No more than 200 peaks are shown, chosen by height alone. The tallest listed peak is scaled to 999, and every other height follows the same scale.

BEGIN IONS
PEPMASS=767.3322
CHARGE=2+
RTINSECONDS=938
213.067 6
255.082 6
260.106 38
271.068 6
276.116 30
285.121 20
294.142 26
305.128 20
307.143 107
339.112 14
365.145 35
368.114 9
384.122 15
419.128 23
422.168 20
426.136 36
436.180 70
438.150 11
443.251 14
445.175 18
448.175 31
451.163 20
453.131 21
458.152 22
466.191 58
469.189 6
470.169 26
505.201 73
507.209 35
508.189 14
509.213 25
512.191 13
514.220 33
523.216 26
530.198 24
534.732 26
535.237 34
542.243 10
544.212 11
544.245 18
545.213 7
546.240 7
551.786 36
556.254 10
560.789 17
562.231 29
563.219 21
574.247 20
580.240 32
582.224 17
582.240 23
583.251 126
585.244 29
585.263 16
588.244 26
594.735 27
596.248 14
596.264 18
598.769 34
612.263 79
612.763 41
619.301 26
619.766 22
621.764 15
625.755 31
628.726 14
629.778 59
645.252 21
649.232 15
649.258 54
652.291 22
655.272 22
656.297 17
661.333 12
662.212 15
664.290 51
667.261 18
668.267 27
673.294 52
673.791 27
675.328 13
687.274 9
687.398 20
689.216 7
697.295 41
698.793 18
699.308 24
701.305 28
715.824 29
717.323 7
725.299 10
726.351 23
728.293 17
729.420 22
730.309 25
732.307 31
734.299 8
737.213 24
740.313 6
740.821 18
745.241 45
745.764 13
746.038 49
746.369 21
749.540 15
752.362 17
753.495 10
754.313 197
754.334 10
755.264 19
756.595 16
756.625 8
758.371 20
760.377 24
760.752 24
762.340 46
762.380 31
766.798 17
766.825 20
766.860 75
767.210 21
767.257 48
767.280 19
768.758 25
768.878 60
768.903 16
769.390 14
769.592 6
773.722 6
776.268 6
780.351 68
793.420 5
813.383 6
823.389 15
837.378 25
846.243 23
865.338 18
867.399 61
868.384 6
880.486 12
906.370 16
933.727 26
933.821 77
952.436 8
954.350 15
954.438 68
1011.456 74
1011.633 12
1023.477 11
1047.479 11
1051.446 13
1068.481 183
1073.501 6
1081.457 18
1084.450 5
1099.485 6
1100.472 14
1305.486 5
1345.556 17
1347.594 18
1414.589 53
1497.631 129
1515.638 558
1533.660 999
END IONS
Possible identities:
1. TSSW(+3.99)GGSLGNFEC(+57.02)K	0.90
Elemental formula: C64H96N18O24S | Error: -4.4 ppm | Share of listed intensity explained: 47% | Backbone bonds with an ion: 11 of 13 | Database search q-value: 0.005 | Species: Akkermansia muciniphila | Measured neutral mass: 1532.650 Da
Annotation: 307.143 is y2 +C(+57.02)K; 436.180 is y3 +E; 583.251 is y4 +F; 697.295 is y5 +N; 754.313 is y6 +G; 867.399 is y7 +L; 954.438 is y8 +S; 1011.456 is y9 +G; 1068.481 is y10 +G; 534.732 is y10++; 629.778 is y11++ +W(+3.99); 1345.556 is y12 +S; 673.294 is y12++; 276.116 is b3 +TSS; 466.191 is b4 +W(+3.99); 523.216 is b5 +G; 580.240 is b6 +G; 667.261 is b7 +S; 780.351 is b8 +L; 837.378 is b9 +G; 1051.446 is y10-NH3; 664.290 is y12-H2O++; 1414.589 is y13-H2O; 448.175 is b4-H2O; 505.201 is b5-H2O; 562.231 is b6-H2O; 649.258 is b7-H2O; 762.340 is b8-H2O; 1081.457 is b11-NH3; 1533.660 is p; 365.145 is int. SSW(+3.99); 422.168 is int. SSW(+3.99)G; 535.237 is y10++ isotope; 673.791 is y12++ isotope

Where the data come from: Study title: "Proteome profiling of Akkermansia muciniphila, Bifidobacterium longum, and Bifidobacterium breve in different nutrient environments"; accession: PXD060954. Organism: Akkermansia muciniphila ATCC BAA-835. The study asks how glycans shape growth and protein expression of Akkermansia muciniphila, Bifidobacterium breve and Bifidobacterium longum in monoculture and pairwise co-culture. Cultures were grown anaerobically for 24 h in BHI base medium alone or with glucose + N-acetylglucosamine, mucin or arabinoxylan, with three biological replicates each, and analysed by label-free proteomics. Experimental condition: strain: ATCC BAA-835; treatment: monoculture; medium: BHI base medium; material: cell pellet; time: 24 h. Proteins were cut into peptides with trypsin. The instrument was timsTOF Pro.